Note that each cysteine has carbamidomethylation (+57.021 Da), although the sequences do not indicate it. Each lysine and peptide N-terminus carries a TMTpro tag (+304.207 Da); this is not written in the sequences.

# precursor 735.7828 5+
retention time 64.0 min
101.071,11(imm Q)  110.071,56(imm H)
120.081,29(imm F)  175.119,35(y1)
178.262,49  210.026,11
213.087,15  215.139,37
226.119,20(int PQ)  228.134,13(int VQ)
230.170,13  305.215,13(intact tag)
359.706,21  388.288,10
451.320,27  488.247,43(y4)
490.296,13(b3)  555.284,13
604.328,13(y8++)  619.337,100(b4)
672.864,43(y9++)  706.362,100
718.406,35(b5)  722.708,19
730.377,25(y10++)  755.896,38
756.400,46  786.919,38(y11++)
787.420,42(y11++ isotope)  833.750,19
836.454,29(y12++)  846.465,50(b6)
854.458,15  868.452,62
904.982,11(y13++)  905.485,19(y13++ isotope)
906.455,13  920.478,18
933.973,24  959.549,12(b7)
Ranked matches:
  GGAEVQIFAPDVPQMHVIDHTKGEPSER, carrying a sodium ion in place of a proton (+21.982 Da) at an undetermined site (0.40)
Neutral mass: 3673.878 Da

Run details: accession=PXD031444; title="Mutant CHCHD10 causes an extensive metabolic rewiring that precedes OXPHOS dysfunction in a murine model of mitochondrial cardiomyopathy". Sampled organism(s): Mus musculus. Conditions of this sample: material: heart. Proteins were subjected to digestion with trypsin. Fragmentation was carried out by HCD, with Orbitrap Fusion Lumos as the instrument.